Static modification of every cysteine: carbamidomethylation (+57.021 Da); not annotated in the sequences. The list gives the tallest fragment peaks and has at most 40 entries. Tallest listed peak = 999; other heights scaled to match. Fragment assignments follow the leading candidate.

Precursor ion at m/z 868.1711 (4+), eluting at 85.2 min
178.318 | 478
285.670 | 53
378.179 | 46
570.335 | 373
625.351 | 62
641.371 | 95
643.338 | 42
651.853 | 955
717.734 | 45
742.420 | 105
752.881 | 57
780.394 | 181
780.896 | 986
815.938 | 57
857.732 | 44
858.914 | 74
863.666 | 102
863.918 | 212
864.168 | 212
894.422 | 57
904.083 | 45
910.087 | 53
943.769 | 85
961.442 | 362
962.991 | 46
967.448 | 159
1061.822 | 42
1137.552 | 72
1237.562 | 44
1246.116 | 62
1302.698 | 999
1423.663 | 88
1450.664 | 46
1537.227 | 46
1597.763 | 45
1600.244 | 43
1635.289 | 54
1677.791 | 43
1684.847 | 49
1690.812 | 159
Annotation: 570.34 [y5], 863.92 [precursor-NH3 4+], 864.17 [precursor-NH3 4+ 13C], 742.42 [y7], 863.67 [precursor-H2O 4+], 641.37 [y6], 1423.66 [c27 2+], 625.35 [z6], 1246.12 [z25 2+], 894.42 [c16 2+], 285.67 [y5 2+], 1684.85 [z17+H], 1450.66 [b28 2+], 378.18 [c3], 962.99 [y19 2+], 1597.76 [z31 2+], 1237.56 [c23 2+], 1600.24 [c31 2+]
Putative IDs:
1. MQTDTTRENPQGSVPQAADSNLDLSATAPGQLR - 0.90
Theoretical neutral mass: 3468.6539 Da; Precursor mass error: +0.4 ppm; Share of listed intensity explained: 26%; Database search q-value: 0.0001

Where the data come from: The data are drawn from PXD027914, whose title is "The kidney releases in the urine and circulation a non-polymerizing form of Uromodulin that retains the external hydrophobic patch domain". Conditions of this sample: organism: Homo sapiens; method: Orbitrap Fusion Lumos, trypsin digest, EThcD. Digested with trypsin. Spectra were acquired by EThcD fragmentation.